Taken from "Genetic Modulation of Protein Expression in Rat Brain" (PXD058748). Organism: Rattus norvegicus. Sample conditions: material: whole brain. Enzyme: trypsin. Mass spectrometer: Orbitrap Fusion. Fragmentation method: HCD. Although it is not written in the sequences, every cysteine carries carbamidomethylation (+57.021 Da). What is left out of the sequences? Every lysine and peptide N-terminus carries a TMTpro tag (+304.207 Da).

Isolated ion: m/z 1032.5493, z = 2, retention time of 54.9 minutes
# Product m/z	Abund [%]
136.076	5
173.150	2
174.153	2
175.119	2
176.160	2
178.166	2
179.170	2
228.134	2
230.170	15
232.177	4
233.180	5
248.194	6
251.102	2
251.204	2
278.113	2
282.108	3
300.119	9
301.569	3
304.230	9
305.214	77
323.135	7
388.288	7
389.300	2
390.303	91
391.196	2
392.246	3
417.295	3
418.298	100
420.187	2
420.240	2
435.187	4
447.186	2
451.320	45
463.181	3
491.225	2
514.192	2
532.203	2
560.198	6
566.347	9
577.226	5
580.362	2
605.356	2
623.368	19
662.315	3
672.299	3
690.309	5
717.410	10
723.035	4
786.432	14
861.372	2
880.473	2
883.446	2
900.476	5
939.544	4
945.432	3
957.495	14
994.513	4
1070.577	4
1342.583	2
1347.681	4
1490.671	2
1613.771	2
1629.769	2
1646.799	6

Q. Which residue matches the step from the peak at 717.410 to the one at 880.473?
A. The residue matching the gap of 163.063 is tyrosine (Y), residue mass 163.063.

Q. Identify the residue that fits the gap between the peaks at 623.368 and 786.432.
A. A difference of 163.064 is observed; it matches tyrosine (Y), residue mass 163.063.

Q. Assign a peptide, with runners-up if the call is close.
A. IPSDYNLGNYGDK
Reliability: 99%

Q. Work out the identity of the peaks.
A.
451.32  y1+
566.35  y2+
623.37  y3+
786.43  y4+
900.48  y5+
957.50  y6+
1070.58  y7+
1347.68  y9+
1646.80  y12+
418.30  b1+
717.41  b4+
880.47  b5+
994.51  b6+
1613.77  b12+
605.36  y3-H2O+
883.45  y5-NH3+
1629.77  y12-NH3+
390.30  a1+
228.13  int(NL)
278.11  int(YN)
282.11  int(PSD-H2O)
300.12  int(PSD)
391.20  int(YNL)
463.18  int(PSDY)
577.23  int(PSDYN)
690.31  int(PSDYNL)
136.08  imm Y
305.21  cleaved tag

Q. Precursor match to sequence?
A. With a calculated m/z of 1032.5483, the error comes to +1.0 ppm.

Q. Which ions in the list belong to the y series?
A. y1, y2, y3, y4, y5, y6, y7, y9 and y12.